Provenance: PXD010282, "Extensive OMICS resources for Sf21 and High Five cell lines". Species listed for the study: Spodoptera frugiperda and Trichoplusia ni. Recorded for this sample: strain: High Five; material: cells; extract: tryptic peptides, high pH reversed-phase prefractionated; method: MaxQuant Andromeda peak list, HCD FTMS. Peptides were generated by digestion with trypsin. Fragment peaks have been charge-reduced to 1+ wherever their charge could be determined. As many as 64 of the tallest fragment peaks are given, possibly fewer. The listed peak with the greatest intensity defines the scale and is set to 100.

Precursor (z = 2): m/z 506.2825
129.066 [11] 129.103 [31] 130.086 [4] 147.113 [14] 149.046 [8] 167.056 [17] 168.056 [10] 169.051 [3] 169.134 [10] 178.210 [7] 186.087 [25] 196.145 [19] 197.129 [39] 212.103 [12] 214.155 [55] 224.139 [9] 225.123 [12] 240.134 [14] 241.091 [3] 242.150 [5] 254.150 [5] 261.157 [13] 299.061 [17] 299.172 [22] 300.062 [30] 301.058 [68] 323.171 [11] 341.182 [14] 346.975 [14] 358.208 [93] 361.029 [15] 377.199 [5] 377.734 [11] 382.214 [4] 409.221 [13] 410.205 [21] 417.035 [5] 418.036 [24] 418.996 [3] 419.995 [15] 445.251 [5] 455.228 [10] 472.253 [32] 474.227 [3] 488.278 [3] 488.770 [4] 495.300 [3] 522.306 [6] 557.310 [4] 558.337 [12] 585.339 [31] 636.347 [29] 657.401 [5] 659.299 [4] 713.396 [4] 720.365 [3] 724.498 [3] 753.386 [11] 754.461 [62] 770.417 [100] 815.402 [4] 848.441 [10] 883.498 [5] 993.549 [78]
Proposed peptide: QIGQINPNK
Estimated probability: 99%
Alternative assignments: n/a
Error: -0.4 ppm | Intensity explained: 50% | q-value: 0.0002 | From protein: 25S rRNA (Cytosine-C(5))-methyltransferase nop2 (LOC113505801, A0A7E5WUC3) | Position in protein: 893-901 | Protein's organism: Trichoplusia ni | Observed mass: 1010.550 Da | Order not fixed by the main ion series: none
What each peak is: 129.10 is y1-H2O; 130.09 is y1-NH3; 147.11 is y1; 186.09 is int GQ; 212.10 is int NP; 214.16 is a2; 224.14 is b2-H2O; 225.12 is b2-NH3; 242.15 is b2; 261.16 is y2; 299.17 is b3; 341.18 is y3-NH3; 358.21 is y3; 377.20 is y7-NH3++; 409.22 is b4-H2O; 410.21 is b4-NH3; 455.23 is y4-NH3; 472.25 is y4; 522.31 is b5-H2O; 585.34 is y5; 636.35 is b6-H2O; 713.40 is y6; 753.39 is y7-NH3; 770.42 is y7; 883.50 is y8